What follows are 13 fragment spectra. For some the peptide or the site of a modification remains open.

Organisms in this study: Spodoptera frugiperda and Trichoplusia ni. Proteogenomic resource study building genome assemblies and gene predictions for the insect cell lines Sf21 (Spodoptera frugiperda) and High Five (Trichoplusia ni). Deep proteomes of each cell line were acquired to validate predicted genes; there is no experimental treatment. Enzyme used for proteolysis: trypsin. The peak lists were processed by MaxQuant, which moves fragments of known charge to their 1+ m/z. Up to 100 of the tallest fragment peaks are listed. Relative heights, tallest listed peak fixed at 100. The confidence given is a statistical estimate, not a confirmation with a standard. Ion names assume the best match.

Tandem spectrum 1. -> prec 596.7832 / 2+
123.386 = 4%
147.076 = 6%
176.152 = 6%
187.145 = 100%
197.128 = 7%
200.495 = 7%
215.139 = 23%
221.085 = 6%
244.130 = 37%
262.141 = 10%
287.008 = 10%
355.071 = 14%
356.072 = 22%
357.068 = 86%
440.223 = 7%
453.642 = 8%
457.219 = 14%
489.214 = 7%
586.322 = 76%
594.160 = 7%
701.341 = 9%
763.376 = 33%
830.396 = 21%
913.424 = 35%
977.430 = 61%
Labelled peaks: y2 +DK 262.141, y5 +PNI 586.322, y6 +D 701.341, y7 +E 830.396, y8 +M(+15.99) 977.430, y8++ 489.214, b2 +TL 215.139, y2-H2O 244.130, y8-CH4SO 913.424, y8-CH4SO++ 457.219, b2-H2O 197.128, a2 187.145
Likeliest peptide: TLM(+15.99)EDPNIDK selected as M+1
Estimated confidence: 0.99
Lower-ranked matches: nothing close
Elemental formula: C49H82N12O20S | Calculated monoisotopic mass: 1190.5489 Da

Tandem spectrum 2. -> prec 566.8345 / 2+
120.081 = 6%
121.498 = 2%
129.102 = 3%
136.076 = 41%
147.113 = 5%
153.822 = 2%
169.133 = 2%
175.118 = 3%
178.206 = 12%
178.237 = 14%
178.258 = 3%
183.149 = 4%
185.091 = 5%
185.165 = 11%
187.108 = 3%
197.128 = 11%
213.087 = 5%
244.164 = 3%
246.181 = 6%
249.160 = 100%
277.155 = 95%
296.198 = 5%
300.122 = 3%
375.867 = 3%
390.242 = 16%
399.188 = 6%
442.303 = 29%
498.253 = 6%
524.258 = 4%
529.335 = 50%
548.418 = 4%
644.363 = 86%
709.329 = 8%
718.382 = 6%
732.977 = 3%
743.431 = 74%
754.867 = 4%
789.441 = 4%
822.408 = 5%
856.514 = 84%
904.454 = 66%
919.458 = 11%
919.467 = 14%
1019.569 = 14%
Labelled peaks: y1 +K 147.113, y2 +V 246.181, y4 +PV 442.303, y5 +S 529.335, y6 +N(+0.98) 644.363, y7 +V 743.431, y8 +L 856.514, b2 +LY 277.155, b3 +L 390.242, y1-H2O 129.102, a2 249.160, PV-CO internal 169.133, SP internal 185.091, PV internal 197.128, PVV internal 296.198, N(+0.98)SP internal 300.122, VN(+0.98)SP internal 399.188, imm(Y) 136.076
Likeliest peptide: LYLVN(+0.98)SPVVK
Estimated confidence: 0.99
Lower-ranked matches: nothing close
Elemental formula: C54H89N11O15 | Calculated monoisotopic mass: 1131.6540 Da

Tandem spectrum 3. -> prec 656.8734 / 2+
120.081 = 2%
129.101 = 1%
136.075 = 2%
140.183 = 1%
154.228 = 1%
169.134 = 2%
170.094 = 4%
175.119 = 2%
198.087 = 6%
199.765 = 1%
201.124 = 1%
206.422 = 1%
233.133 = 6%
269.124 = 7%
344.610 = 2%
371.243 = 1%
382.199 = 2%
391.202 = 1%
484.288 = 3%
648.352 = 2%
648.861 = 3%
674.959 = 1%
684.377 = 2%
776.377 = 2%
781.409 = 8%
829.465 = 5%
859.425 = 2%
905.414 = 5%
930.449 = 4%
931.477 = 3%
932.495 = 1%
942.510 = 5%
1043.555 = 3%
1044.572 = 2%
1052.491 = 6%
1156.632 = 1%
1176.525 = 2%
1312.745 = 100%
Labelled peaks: y1 +R 175.119, y3 +VP 371.243, y7 829.465, y9 +VN(+0.98) 1043.555, y10 +L 1156.632, b4 484.288, b8 942.510, prec-NH3++ 648.352, prec 1312.745
Likeliest peptide: RLVN(+0.98)MVVEVPR
Estimated confidence: 0.75
Lower-ranked matches: nothing close

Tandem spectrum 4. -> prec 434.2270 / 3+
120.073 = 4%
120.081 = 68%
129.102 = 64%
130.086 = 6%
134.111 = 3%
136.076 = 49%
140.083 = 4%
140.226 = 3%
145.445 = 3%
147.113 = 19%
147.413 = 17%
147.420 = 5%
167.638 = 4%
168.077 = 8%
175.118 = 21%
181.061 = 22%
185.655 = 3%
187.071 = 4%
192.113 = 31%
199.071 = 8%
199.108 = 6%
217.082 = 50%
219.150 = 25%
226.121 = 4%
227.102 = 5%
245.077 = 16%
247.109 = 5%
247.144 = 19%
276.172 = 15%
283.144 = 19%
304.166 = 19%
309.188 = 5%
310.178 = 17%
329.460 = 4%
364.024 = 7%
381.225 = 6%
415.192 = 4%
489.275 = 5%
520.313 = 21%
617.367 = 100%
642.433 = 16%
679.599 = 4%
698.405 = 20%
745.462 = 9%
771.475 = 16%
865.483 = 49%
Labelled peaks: y1 +K 147.113, y2 +Y 310.178, y4 +PL 520.313, y5 +P 617.367, y5++ 309.188, y6 +K 745.462, b2 +DE 245.077, y1-H2O 129.102, y1-NH3 130.086, a2 217.082, FK internal 276.172, imm(F) 120.081, imm(Y) 136.076
Likeliest peptide: DEYFKPPLYK selected as M+1
Estimated confidence: 0.99
Lower-ranked matches: nothing close
Elemental formula: C64H90N12O17 | Calculated monoisotopic mass: 1298.6547 Da

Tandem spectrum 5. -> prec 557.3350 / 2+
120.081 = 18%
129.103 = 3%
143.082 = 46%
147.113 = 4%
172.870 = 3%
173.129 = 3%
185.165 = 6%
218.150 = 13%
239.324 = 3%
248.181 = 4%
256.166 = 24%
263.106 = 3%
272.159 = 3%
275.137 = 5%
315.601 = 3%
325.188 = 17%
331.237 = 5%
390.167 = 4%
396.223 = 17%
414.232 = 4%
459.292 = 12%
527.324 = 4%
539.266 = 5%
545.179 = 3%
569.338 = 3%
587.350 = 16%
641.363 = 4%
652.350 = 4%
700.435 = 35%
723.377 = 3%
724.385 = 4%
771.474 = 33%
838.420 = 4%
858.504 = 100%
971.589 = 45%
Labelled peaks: y1 +K 147.113, y2 +A 218.150, y3 +L 331.237, y4 +Q 459.292, y5 +Q 587.350, y6 +L 700.435, y7 +A 771.474, y8 +S 858.504, y9 +L 971.589, b1 +(+43.01)-V 143.082, b2 +L 256.166, b4 +SA 414.232, b5 +L 527.324, y1-H2O 129.103, b3-H2O 325.188, b4-H2O 396.223, LSA internal 272.159
Likeliest peptide: (+43.01)-VLSALQQLAK
Estimated confidence: 0.85
Lower-ranked matches: nothing close
Elemental formula: C49H88N14O15 | Calculated monoisotopic mass: 1112.6554 Da | From protein: NADH dehydrogenase [ubiquinone] 1 alpha subcomplex subunit 2 (LOC113492964, A0A7E5VDY5)

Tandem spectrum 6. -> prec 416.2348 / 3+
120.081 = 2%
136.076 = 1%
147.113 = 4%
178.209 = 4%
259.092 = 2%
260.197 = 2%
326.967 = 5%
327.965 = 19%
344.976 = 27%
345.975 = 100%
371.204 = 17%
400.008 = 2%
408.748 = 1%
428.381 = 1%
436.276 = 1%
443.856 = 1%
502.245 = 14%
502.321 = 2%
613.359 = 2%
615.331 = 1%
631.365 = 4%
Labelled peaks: y1 +K 147.113, y2 +L 260.197, y4 +EL 502.321, y5 +E 631.365, b3 +RVD 371.204, b4 +M 502.245, b5 +L 615.331, y5-H2O 613.359
Likeliest peptide: RVDMLEELLK selected as M+1
Estimated confidence: 0.99
Lower-ranked matches: nothing close
Elemental formula: C54H96N14O17S | Calculated monoisotopic mass: 1244.6799 Da | From protein: KIF-binding protein (LOC113497275, A0A7E5VW94)

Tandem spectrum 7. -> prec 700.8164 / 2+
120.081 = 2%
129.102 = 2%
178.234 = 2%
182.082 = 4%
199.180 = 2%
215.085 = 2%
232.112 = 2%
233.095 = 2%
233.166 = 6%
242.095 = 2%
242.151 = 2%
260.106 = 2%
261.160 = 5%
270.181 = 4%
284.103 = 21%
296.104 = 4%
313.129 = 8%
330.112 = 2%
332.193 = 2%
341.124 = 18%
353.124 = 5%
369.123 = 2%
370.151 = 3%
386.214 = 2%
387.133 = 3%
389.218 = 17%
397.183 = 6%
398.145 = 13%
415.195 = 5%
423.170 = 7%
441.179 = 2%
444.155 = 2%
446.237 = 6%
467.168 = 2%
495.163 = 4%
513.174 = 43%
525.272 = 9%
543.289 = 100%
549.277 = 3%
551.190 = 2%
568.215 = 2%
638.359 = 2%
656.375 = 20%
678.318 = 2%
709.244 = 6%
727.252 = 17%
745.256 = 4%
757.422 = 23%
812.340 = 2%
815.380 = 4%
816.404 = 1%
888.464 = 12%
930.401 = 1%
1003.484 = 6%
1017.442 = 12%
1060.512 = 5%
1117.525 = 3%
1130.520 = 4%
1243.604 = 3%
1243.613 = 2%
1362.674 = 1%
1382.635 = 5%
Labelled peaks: y3 +GQK 332.193, y4 +G 389.218, y5 +G 446.237, y6 +P 543.289, y7 +L 656.375, y8 +T 757.422, y9 +M 888.464, y10 +D 1003.484, y11 +G 1060.512, y12 +G 1117.525, b2 +WN(-17.03) 284.103, b3 +G 341.124, b4 +G 398.145, b5 +D 513.174, b7 +MT 745.256, y1-H2O 129.102, b5-H2O 495.163, b7-H2O 727.252, a3 313.129, a4 370.151, MT-H2O internal 215.085, MT internal 233.095, PGGGQ internal 397.183
Likeliest peptide: WN(-17.03)GGDMTLPGGGQK
Estimated confidence: 0.70
Lower-ranked matches: nothing close

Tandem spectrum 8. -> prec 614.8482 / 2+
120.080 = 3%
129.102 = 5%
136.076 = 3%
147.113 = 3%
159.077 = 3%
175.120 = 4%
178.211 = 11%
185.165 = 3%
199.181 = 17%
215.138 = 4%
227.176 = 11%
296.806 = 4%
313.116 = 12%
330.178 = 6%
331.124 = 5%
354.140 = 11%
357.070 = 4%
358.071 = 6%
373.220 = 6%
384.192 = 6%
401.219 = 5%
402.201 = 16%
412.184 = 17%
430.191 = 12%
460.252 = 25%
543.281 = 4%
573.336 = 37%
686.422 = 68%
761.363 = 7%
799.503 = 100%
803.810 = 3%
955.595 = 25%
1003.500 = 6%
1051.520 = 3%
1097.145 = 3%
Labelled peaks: y1 +R 175.120, y3 +PT 373.220, y4 +S 460.252, y5 +L 573.336, y6 +I 686.422, y7 +I 799.503, y9 +GV 955.595, b4 331.124, b5 +V 430.191, b6 +I 543.281, b4-H2O 313.116, b5-H2O 412.184, a5 402.201, GT internal 159.077, II-CO internal 199.181, II internal 227.176
Likeliest peptide: N(+0.98)GTGVIILSPTR
Estimated confidence: 0.98
Lower-ranked matches: nothing close
Elemental formula: C53H93N15O18 | Calculated monoisotopic mass: 1227.6823 Da

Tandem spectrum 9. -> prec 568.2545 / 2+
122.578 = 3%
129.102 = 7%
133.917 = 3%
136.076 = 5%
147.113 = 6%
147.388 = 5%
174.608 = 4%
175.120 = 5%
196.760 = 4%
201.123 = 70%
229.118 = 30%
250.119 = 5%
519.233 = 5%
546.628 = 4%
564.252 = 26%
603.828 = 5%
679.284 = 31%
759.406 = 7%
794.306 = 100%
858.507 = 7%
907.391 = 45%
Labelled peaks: y1 +R 175.120, y4 +GW(+31.99)N 564.252, y5 +D 679.284, y6 +D 794.306, y7 +I 907.391, b2 +DL 229.118, a2 201.123
Likeliest peptide: DLIDDGW(+31.99)NR
Estimated confidence: 0.85
Lower-ranked matches: nothing close
Elemental formula: C47H70N14O19 | Calculated monoisotopic mass: 1134.4942 Da | From protein: Putative rRNA methyltransferase (LOC113506023, A0A7E5WV27)

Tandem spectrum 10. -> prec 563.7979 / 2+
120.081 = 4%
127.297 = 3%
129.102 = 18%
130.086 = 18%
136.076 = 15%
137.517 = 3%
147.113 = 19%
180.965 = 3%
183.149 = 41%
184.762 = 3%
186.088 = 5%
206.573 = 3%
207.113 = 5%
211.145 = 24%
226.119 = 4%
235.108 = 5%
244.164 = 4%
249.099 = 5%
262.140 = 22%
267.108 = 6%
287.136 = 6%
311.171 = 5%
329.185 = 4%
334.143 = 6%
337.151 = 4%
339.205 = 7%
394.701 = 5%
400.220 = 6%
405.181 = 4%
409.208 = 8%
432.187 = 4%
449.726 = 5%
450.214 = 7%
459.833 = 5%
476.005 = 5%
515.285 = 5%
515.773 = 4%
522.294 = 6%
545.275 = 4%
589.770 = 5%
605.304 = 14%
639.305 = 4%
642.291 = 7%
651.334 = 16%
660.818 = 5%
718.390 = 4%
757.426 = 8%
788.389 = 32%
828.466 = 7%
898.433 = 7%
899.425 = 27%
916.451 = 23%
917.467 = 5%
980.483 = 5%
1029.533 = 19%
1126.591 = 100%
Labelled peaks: y1 +K 147.113, y2 +D 262.140, y3 +F 409.208, y4 +L 522.294, y5 +E 651.334, y6 +H 788.389, y6++ 394.701, y7 +Q 916.451, y8 +L 1029.533, b2 +PL 211.145, b3 +Q 339.205, b5 +HE 605.304, b6 +L 718.390, b8 +FD 980.483, y1-H2O 129.102, y1-NH3 130.086, y7-H2O 898.433, y7-NH3 899.425, y7-H2O++ 449.726, y7-NH3++ 450.214, a2 183.149, prec 1126.591, HE-H2O internal 249.099, HE internal 267.108, imm(F) 120.081
Likeliest peptide: PLQHELFDK
Estimated confidence: 0.99
Lower-ranked matches: nothing close
Elemental formula: C52H79N13O15 | Calculated monoisotopic mass: 1125.5819 Da

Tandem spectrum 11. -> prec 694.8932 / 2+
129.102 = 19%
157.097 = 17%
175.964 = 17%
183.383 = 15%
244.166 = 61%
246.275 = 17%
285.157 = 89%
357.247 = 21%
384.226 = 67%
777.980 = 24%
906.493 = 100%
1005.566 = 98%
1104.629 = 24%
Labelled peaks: y2 +PK 244.166, y3 +L 357.247, y8 906.493, y9 +V 1005.566, y10 +V 1104.629, b1 +(+43.01)-L 157.097, b2 +Q 285.157, b3 +V 384.226, a1 129.102
Likeliest peptide: (+43.01)-LQVVSFLSDLPK
Estimated confidence: 0.90
Lower-ranked matches: nothing close
Elemental formula: C64H105N15O19 | Calculated monoisotopic mass: 1387.7711 Da

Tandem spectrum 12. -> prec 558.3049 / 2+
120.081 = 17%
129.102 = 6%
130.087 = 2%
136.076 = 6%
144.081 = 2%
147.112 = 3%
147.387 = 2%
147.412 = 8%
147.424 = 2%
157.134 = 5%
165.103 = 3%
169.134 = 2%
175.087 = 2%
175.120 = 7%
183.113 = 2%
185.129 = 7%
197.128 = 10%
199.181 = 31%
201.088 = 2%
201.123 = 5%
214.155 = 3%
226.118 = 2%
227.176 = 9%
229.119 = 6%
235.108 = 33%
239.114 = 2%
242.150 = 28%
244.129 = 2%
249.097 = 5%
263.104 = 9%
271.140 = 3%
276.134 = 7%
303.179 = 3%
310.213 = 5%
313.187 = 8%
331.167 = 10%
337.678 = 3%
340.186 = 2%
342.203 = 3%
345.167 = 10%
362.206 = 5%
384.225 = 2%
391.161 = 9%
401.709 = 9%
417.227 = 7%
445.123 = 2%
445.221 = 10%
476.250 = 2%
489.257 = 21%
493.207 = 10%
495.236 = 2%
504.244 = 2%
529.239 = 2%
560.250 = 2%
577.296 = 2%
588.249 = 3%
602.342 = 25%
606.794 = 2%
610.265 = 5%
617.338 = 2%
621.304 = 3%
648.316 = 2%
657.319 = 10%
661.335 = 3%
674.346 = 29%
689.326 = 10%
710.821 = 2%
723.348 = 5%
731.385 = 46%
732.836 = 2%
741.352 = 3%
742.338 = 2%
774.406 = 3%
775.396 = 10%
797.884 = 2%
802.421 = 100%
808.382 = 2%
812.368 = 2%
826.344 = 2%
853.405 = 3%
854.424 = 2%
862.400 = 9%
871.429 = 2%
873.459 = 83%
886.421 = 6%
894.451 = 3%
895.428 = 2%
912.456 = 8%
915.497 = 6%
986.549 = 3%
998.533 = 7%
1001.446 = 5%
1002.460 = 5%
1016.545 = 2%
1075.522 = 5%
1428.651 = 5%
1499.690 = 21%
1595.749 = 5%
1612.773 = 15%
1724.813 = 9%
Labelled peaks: y1 +R 175.120, y2 +Q 303.179, y3 +W 489.257, y4 +I 602.342, y5 +E 731.385, y6 +A 802.421, y7 +A 873.459, y8 +L 986.549, b3 +GAL 242.150, b4 +A 313.187, b5 +A 384.225, a3 214.155
Likeliest peptide: GALAAEIWQR selected as M+1
Estimated confidence: 0.99
Lower-ranked matches: nothing close
Elemental formula: C50H79N15O14 | Calculated monoisotopic mass: 1113.5931 Da

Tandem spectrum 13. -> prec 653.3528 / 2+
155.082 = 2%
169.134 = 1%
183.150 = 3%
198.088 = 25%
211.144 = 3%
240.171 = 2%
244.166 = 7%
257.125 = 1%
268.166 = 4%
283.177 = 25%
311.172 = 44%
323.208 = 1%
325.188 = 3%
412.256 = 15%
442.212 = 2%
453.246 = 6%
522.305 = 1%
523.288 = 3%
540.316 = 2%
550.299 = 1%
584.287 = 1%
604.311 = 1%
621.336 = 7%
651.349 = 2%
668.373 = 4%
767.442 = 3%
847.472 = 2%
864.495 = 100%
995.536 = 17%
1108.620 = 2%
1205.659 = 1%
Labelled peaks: y2 +PK 244.166, y4 +PA 412.256, y5 +Q 540.316, y6 +Q 668.373, y7 +V 767.442, y8 +P 864.495, y9 +M 995.536, y10 +L 1108.620, b2 +(+43.01)-GP 198.088, b3 +L 311.172, b4 +M 442.212, y5-NH3 523.288, y6-NH3 651.349, y8-NH3 847.472, a3 283.177, PL-CO internal 183.150, PL internal 211.144, QQ internal 257.125, PVQ internal 325.188, PVQQ internal 453.246, PVQQP internal 550.299, PVQQPA internal 621.336
Likeliest peptide: (+43.01)-GPLMPVQQPAPK
Estimated confidence: 0.90
Lower-ranked matches: nothing close
Elemental formula: C58H96N16O16S | Calculated monoisotopic mass: 1304.6911 Da